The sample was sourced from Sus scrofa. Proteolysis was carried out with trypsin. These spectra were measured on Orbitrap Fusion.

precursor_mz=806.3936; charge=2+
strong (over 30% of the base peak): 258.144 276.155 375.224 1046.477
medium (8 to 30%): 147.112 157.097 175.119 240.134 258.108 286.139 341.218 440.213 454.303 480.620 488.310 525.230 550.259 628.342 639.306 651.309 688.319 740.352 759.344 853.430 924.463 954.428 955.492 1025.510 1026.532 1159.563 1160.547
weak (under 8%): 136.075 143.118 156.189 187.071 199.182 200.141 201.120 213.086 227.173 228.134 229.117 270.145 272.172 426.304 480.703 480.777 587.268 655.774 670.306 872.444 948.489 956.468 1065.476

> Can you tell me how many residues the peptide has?
Peptide length = 15 residues.

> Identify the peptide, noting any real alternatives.
VGEATETALTC(+47.98)LVEK (90%)

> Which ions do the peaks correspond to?
375.224 (y3), 276.155 (y2), 258.144 (a3), 488.310 (y4), 740.352 (y6), 147.112 (y1), 1025.510 (y9), 258.108 (internal-GEA), 639.306 (y5), 924.463 (y8), 853.430 (y7), 286.139 (b3), 955.492 (b10-H2O), 157.097 (b2), 440.213 (b5-H2O), 688.319 (b7), 759.344 (b8), 872.444 (b9), 670.306 (b7-H2O), 587.268 (b6), 229.117 (internal-VE), 187.071 (internal-GE)